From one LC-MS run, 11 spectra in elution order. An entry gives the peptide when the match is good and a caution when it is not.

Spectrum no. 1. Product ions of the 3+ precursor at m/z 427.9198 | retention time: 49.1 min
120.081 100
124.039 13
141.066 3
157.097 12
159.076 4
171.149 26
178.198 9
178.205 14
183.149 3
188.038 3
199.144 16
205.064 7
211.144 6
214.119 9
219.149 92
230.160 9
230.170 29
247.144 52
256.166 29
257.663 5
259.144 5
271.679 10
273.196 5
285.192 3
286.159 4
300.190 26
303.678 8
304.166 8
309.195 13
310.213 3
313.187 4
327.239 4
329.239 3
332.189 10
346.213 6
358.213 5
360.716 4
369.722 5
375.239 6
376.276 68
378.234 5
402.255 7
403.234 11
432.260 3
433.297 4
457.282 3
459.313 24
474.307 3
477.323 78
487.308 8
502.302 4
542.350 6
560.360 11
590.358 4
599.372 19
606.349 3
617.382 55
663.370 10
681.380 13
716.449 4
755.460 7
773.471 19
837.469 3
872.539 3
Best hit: VFVVGVGM(+15.99)TK(+229.16)
Reliability: 0.99
Other contenders: n/a
Fragment matches:
376.276	y1
477.323	y2
681.380	y4
837.469	y6
247.144	b2
346.213	b3
502.302	b5
459.313	y2-18
230.160	y2-18(2+)
560.360	y3-64
606.349	y3-18
303.678	y3-18(2+)
304.166	y3-17(2+)
617.382	y4-64
663.370	y4-18
332.189	y4-18(2+)
716.449	y5-64
773.471	y6-64
872.539	y7-64
219.149	a2
474.307	a5
157.097	VG internal
171.149	VV-28 internal
199.144	VV internal
205.064	GM(+15.99) internal
214.119	GVG internal
256.166	VVG internal
313.187	VGVG internal
403.234	FVVG internal
120.081	immonium F
230.170	intact tag

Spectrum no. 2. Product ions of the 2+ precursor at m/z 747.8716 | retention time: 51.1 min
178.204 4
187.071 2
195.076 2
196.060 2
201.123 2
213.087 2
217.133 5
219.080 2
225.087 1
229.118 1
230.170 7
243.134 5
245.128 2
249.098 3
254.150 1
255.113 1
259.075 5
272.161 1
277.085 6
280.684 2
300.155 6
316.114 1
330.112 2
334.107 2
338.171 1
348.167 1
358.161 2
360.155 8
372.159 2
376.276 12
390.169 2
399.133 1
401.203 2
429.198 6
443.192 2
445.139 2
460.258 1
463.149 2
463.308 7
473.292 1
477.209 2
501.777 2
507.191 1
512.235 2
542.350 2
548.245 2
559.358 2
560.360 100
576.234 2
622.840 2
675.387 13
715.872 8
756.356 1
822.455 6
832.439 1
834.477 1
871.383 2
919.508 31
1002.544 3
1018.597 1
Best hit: ADIEM(+15.99)PFDPSK(+229.16)
Reliability: 0.99
Other contenders: n/a
Fragment matches:
376.276	y1
463.308	y2
560.360	y3
675.387	y4
822.455	y5
919.508	y6
460.258	y6(2+)
187.071	b2
300.155	b3
429.198	b4
576.234	b5
542.350	y3-18
1002.544	y7-64
512.235	b5-64
756.356	b7-64
871.383	b8-64
272.161	a3
401.203	a4
715.872	precursor-64(2+)
201.123	DI-28 internal
213.087	DP internal
217.133	PF-28 internal
229.118	DI internal
243.134	IE internal
245.128	PF internal
259.075	EM(+15.99)-18 internal
277.085	EM(+15.99) internal
358.161	DIE internal
360.155	PFD internal
372.159	IEM(+15.99)-18 internal
390.169	IEM(+15.99) internal
507.191	M(+15.99)PFD internal
230.170	intact tag

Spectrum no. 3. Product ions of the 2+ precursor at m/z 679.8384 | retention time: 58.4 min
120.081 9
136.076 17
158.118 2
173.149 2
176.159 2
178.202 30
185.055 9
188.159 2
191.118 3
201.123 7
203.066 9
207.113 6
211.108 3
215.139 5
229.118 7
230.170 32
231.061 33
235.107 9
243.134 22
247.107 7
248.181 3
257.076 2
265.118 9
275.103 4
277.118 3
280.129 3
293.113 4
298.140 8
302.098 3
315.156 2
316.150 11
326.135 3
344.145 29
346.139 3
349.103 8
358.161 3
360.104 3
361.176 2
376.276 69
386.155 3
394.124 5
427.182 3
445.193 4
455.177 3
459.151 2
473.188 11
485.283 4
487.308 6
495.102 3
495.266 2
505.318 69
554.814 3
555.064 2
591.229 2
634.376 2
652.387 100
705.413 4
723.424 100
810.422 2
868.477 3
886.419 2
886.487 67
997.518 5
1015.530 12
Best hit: DDLEYAFEK(+229.16)
Reliability: 0.99
Other contenders: n/a
Fragment matches:
376.276	y1
505.318	y2
652.387	y3
723.424	y4
886.487	y5
1015.530	y6
231.061	b2
344.145	b3
473.188	b4
487.308	y2-18
634.376	y3-18
705.413	y4-18
868.477	y5-18
997.518	y6-18
326.135	b3-18
455.177	b4-18
203.066	a2
316.150	a3
445.193	a4
201.123	DL-28 internal
207.113	YA-28 internal
215.139	LE-28 internal
229.118	DL internal
235.107	YA internal
243.134	LE internal
265.118	EY-28 internal
275.103	EY-18 internal
277.118	FE internal
293.113	EY internal
358.161	DLE internal
120.081	immonium F
136.076	immonium Y
230.170	intact tag

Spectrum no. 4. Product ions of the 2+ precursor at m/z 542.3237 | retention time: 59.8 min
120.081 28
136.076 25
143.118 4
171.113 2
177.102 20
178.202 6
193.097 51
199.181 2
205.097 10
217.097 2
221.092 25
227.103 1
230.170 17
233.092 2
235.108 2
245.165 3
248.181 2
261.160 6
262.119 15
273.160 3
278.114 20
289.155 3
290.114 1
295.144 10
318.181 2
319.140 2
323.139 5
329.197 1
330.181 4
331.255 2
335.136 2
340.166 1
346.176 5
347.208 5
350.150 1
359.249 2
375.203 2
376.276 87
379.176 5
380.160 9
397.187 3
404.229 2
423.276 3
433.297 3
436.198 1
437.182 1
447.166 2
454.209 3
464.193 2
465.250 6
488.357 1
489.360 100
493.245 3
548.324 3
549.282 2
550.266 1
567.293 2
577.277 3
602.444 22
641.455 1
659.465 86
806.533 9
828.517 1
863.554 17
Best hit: GYGFGLIK(+229.16)
Reliability: 0.99
Other contenders: n/a
Fragment matches:
376.276	y1
489.360	y2
602.444	y3
659.465	y4
806.533	y5
863.554	y6
221.092	b2
278.114	b3
359.249	y1-17
641.455	y4-18
464.193	b5-18
577.277	b6-18
193.097	a2
143.118	GL-28 internal
171.113	GL internal
177.102	GF-28 internal
205.097	GF internal
262.119	GFG internal
318.181	FGL internal
375.203	GFGL internal
120.081	immonium F
136.076	immonium Y
230.170	intact tag

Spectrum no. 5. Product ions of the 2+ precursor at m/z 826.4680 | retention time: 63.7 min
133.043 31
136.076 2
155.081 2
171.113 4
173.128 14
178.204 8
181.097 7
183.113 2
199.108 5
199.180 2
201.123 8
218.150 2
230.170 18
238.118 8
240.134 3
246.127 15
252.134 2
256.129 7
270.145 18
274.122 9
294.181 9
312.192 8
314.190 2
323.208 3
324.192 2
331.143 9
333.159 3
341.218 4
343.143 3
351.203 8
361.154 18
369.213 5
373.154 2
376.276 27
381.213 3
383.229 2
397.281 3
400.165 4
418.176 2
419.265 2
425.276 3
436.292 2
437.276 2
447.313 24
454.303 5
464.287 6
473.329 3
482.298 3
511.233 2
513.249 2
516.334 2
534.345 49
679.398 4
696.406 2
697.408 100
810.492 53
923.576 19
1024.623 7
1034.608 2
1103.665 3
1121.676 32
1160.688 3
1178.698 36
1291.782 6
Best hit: SLC(+57.02)LGPTLIYSAK(+229.16)
Reliability: 0.99
Other contenders: n/a
Fragment matches:
376.276	y1
447.313	y2
534.345	y3
697.408	y4
810.492	y5
923.576	y6
1024.623	y7
1121.676	y8
1178.698	y9
1291.782	y10
201.123	b2
361.154	b3
516.334	y3-18
679.398	y4-18
1103.665	y8-18
1160.688	y9-18
183.113	b2-18
343.143	b3-18
513.249	b5-18
173.128	a2
333.159	a3
155.081	GP internal
171.113	LG internal
181.097	PT-18 internal
199.108	PT internal
238.118	GPT-18 internal
246.127	LC(+57.02)-28 internal
256.129	GPT internal
274.122	LC(+57.02) internal
294.181	PTL-18 internal
312.192	PTL internal
331.143	C(+57.02)LG internal
369.213	LGPT internal
425.276	PTLI internal
133.043	immonium C(cam)
136.076	immonium Y
230.170	intact tag

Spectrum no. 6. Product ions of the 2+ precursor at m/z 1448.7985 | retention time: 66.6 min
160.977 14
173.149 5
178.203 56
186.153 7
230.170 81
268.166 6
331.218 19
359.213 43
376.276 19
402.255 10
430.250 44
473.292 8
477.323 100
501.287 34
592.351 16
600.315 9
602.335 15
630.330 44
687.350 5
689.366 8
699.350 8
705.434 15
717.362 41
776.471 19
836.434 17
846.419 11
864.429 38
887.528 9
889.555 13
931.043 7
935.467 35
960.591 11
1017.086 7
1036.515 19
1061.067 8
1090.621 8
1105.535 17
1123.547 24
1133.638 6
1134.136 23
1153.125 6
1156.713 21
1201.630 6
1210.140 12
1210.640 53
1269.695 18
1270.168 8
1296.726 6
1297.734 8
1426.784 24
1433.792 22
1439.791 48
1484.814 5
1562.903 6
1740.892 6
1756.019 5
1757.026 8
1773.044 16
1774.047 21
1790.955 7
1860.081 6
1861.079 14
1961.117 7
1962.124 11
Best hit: (+229.16)-EAAESFATSPLSYRPVAIALDTK(+229.16) selected as M+1
Reliability: 0.99
Other contenders: n/a
Fragment matches:
376.276	y1
477.323	y2
592.351	y3
705.434	y4
776.471	y5
889.555	y6
960.591	y7
1156.713	y9
1562.903	y12
1773.044	y14
1860.081	y15
1961.117	y16
1133.638	y19(2+)
359.213	b1
430.250	b2
501.287	b3
630.330	b4
717.362	b5
864.429	b6
935.467	b7
1036.515	b8
1123.547	b9
1210.140	b21(2+)
1756.019	y14-17
699.350	b5-18
846.419	b6-18
1105.535	b9-18
1201.630	b21-17(2+)
331.218	a1
402.255	a2
473.292	a3
602.335	a4
689.366	a5
836.434	a6
1439.791	precursor-17(2+)
268.166	PVA internal
230.170	intact tag
1134.136	y19(2+) 13C
1210.640	b21(2+) 13C
1757.026	y14-17 13C
1774.047	y14 13C
1861.079	y15 13C
1962.124	y16 13C

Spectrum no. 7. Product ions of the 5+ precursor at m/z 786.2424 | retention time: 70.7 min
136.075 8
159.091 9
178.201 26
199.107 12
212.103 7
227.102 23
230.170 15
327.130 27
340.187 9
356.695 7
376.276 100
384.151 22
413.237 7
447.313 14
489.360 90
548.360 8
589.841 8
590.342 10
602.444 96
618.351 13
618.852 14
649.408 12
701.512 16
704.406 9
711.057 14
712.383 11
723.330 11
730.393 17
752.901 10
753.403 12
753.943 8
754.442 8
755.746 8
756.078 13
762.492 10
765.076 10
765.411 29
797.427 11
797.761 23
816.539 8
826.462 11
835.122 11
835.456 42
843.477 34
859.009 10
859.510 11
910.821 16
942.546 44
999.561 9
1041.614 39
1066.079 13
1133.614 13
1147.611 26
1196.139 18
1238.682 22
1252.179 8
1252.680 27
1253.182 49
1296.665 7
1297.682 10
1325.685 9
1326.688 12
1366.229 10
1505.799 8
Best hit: (+229.16)-GENLSLVVHGPGDIRLENYPIPELGPNDVLLK(+229.16) selected as M+1
Reliability: 0.60
Other contenders: (+229.16)-GENLSLVVHGPGDIRLEN(+0.98)YPIPELGPNDVLLK(+229.16) (prob. 0.30)
Fragment matches, assuming the first:
376.276	y1
489.360	y2
602.444	y3
701.512	y4
816.539	y5
730.393	b5
843.477	b6
942.546	b7
1041.614	b8
589.841	b9(2+)
618.351	b10(2+)
752.901	b13(2+)
765.076	b19(3+)
797.427	b20(3+)
1252.179	b21(2+)
835.122	b21(3+)
712.383	b5-18
999.561	b17-18(2+)
199.107	PE-28 internal
212.103	PN internal
227.102	PE internal
327.130	PND internal
340.187	IPE internal
384.151	GPND internal
136.075	immonium Y
230.170	intact tag
590.342	b9(2+) 13C
618.852	b10(2+) 13C
753.403	b13(2+) 13C
765.411	b19(3+) 13C
797.761	b20(3+) 13C
835.456	b21(3+) 13C
1252.680	b21(2+) 13C
1253.182	b21(2+) 13C2

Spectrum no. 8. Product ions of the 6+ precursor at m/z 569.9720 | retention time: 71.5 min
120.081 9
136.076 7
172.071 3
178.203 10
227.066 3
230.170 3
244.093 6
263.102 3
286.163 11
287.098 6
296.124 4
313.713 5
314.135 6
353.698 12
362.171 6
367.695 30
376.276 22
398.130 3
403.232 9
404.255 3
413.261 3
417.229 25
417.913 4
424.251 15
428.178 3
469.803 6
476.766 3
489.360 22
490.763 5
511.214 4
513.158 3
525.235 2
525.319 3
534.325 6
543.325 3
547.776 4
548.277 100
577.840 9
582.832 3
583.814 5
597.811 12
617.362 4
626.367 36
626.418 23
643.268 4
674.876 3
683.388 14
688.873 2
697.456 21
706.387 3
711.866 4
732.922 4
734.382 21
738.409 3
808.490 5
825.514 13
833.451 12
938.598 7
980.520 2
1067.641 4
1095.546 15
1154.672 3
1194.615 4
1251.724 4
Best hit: (+229.16)-GHFYVFDVLDQDGNIVNPSEIQAHLK(+229.16) selected as M+1
Reliability: 0.99
Other contenders: n/a
Fragment matches:
376.276	y1
489.360	y2
626.418	y3
313.713	y3(2+)
697.456	y4
825.514	y5
413.261	y5(2+)
938.598	y6
469.803	y6(2+)
1067.641	y7
534.325	y7(2+)
1154.672	y8
577.840	y8(2+)
1251.724	y9
626.367	y9(2+)
417.913	y9(3+)
683.388	y10(2+)
732.922	y11(2+)
424.251	b2
286.163	b3(2+)
734.382	b4
367.695	b4(2+)
833.451	b5
417.229	b5(2+)
980.520	b6
490.763	b6(2+)
1095.546	b7
548.277	b7(2+)
1194.615	b8
597.811	b8(2+)
711.866	b10(2+)
808.490	y5-17
525.319	y7-18(2+)
617.362	y9-18(2+)
674.876	y10-17(2+)
543.325	a3
706.387	a4
172.071	GN internal
244.093	DQ internal
263.102	FD internal
287.098	DGN internal
296.124	PSE-18 internal
314.135	PSE internal
362.171	VFD internal
428.178	NPSE internal
525.235	YVFD internal
120.081	immonium F
136.076	immonium Y
230.170	intact tag

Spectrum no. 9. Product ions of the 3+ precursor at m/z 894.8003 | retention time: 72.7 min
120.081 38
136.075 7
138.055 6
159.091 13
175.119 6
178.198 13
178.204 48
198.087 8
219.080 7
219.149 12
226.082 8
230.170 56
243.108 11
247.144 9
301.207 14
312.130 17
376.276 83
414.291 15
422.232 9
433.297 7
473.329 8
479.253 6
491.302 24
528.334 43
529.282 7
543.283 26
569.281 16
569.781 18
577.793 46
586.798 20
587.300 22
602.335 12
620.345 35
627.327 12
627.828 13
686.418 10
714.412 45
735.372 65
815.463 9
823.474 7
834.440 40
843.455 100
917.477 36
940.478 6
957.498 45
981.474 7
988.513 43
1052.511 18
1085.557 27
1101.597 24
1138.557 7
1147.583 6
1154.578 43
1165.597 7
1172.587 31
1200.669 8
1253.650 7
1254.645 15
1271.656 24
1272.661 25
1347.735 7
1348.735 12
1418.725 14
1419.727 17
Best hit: (+229.16)-ALNWENQSVFVLAM(+15.99)VDEDK(+229.16)
Reliability: 0.99
Other contenders: n/a
Fragment matches:
376.276	y1
491.302	y2
620.345	y3
735.372	y4
834.440	y5
981.474	y6
1052.511	y7
1165.597	y8
301.207	b1
414.291	b2
528.334	b3
714.412	b4
843.455	b5
957.498	b6
1085.557	b7
1172.587	b8
1271.656	b9
1418.725	b10
602.335	y3-18
917.477	y6-64
988.513	y7-64
1101.597	y8-64
1147.583	y8-18
1200.669	y9-64
1347.735	y10-64
940.478	b6-17
1154.578	b8-18
1253.650	b9-18
686.418	a4
815.463	a5
219.080	AM(+15.99) internal
219.149	VF-28 internal
243.108	NQ internal
247.144	VF internal
120.081	immonium F
159.091	immonium W
230.170	intact tag
1272.661	b9 13C
1419.727	b10 13C

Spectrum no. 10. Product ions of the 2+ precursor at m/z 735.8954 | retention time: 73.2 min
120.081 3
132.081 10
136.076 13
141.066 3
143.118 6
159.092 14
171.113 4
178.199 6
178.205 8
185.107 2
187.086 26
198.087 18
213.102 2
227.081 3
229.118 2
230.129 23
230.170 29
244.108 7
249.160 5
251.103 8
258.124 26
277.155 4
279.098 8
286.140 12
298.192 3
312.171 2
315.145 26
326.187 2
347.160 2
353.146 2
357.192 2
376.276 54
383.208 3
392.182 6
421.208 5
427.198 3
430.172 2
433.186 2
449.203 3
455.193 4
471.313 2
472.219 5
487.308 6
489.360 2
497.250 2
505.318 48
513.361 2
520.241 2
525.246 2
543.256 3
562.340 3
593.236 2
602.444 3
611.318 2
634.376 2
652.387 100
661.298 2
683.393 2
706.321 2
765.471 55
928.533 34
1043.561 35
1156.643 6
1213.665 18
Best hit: AWGLDYLFEK(+229.16)
Reliability: 0.99
Other contenders: n/a
Fragment matches:
376.276	y1
505.318	y2
652.387	y3
765.471	y4
928.533	y5
1043.561	y6
1156.643	y7
1213.665	y8
258.124	b2
315.145	b3
543.256	b5
706.321	b6
487.308	y2-18
634.376	y3-18
525.246	b5-18
230.129	a2
143.118	GL-28 internal
171.113	GL internal
229.118	LD internal
244.108	WG internal
249.160	YL-28 internal
251.103	DY-28 internal
277.155	YL internal
279.098	DY internal
286.140	GLD internal
357.192	WGL internal
392.182	LDY internal
449.203	GLDY internal
472.219	WGLD internal
120.081	immonium F
136.076	immonium Y
159.092	immonium W
230.170	intact tag

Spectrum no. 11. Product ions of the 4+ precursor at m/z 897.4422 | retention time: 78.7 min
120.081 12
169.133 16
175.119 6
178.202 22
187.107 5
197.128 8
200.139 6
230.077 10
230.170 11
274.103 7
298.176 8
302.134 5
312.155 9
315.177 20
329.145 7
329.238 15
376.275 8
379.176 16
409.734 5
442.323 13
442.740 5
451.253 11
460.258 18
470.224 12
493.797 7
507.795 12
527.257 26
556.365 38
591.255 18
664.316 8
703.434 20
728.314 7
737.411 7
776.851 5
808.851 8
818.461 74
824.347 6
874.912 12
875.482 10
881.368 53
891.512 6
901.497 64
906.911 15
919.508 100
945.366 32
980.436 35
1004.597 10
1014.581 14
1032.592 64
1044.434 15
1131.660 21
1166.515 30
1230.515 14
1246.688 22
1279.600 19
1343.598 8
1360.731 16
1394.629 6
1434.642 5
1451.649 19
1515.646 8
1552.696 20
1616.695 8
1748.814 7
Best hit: (+229.16)-VLNFDTLVDNISVDPVTGDLWVGC(+57.02)HPN(+0.98)GM(+15.99)R
Reliability: 0.98
Other contenders: n/a
Fragment matches:
175.119	y1
379.176	y3
591.255	y5
728.314	y6
945.366	y8
1044.434	y9
1230.515	y10
1343.598	y11
1515.646	y13
1616.695	y14
808.851	y14(2+)
906.911	y16(2+)
329.238	b1
442.323	b2
556.365	b3
703.434	b4
818.461	b5
919.508	b6
1032.592	b7
1131.660	b8
1246.688	b9
1360.731	b10
315.177	y3-64
527.257	y5-64
664.316	y6-64
824.347	y7-64
881.368	y8-64
980.436	y9-64
1166.515	y10-64
1279.600	y11-64
1394.629	y12-64
1451.649	y13-64
1552.696	y14-64
776.851	y14-64(2+)
1748.814	y16-64
874.912	y16-64(2+)
901.497	b6-18
1014.581	b7-18
891.512	a6
1004.597	a7
169.133	PV-28 internal
187.107	SV internal
197.128	PV internal
230.077	DN internal
274.103	TGD internal
298.176	PVT internal
302.134	SVD internal
312.155	VDP internal
329.145	VDN internal
470.224	PVTGD internal
120.081	immonium F
230.170	intact tag

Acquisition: organism=Mus musculus. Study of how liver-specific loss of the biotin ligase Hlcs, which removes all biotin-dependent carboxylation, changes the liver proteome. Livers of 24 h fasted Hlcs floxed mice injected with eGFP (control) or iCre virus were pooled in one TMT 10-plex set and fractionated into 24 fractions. The sample: run type: fraction series; material: liver; genotype: Hlcs floxed; time: 24 h fasted; tmt mix: eGFP-injected control and iCre-injected Hlcs liver knockout; fraction: 7. The proteins underwent trypsin digestion. Peptides were fragmented with HCD and the spectra were recorded on Orbitrap Fusion Lumos.